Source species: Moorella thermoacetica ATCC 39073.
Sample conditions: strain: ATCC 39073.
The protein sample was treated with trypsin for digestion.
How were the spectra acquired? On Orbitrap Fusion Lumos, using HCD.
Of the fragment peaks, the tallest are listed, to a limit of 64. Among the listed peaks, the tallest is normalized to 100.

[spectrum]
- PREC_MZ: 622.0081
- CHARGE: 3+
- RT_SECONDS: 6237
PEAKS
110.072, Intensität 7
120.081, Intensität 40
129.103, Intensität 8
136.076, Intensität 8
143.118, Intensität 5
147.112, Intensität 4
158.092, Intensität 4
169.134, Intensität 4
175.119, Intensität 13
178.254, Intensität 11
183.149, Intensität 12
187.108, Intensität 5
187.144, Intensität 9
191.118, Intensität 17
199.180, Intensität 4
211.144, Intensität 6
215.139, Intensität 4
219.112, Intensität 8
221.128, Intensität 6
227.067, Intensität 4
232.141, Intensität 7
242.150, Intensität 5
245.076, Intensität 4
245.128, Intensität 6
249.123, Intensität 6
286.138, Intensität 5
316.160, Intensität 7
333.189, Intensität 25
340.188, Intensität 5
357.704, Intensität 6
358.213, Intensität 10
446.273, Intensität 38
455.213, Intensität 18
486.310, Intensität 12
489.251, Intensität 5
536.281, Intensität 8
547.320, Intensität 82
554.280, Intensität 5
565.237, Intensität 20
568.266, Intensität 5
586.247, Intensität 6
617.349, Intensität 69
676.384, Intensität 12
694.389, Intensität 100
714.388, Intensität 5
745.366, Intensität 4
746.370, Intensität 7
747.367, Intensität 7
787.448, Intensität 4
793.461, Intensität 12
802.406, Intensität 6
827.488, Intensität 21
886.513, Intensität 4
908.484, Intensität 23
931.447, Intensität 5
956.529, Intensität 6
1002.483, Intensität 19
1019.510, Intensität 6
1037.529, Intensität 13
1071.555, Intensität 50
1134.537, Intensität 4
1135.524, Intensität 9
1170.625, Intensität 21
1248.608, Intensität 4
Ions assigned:
m/z 694.39: y6
m/z 547.32: y5
m/z 617.35: b5
m/z 1071.56: b9
m/z 120.08: F immonium
m/z 446.27: y4
m/z 333.19: y3
m/z 908.48: y8
m/z 1170.63: b10
m/z 827.49: b7
m/z 455.21: int(PIED)
m/z 1037.53: y9
m/z 175.12: y1
m/z 183.15: int(PI-CO)
m/z 676.38: y6-H2O
m/z 793.46: y7
m/z 486.31: b4
m/z 358.21: int(PFL)
m/z 187.14: int(TI-CO)
m/z 536.28: b9^2
m/z 316.16: y3-NH3
m/z 232.14: y2
m/z 211.14: int(PI)
m/z 1019.51: y9-H2O
m/z 956.53: b8
m/z 245.13: int(PF)
m/z 357.70: b6^2
m/z 221.13: int(FT-CO)
m/z 249.12: int(FT)
m/z 340.19: int(PIE)
m/z 489.25: int(PFLM)
m/z 554.28: int(PIEDV)
m/z 227.07: int(ED-H2O)
m/z 245.08: int(ED)
m/z 215.14: int(TI)
m/z 158.09: y1-NH3
Top hit: KPFLMPIEDVFTITGR (99%)
PTMs: none; Calculated mass: 1862.9964 Da; Share of listed intensity explained: 77%; Bond coverage: 12 of 15; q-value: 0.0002; Peptide ends: one end was not made by the enzyme; Residues whose order the peaks leave open: K1-L4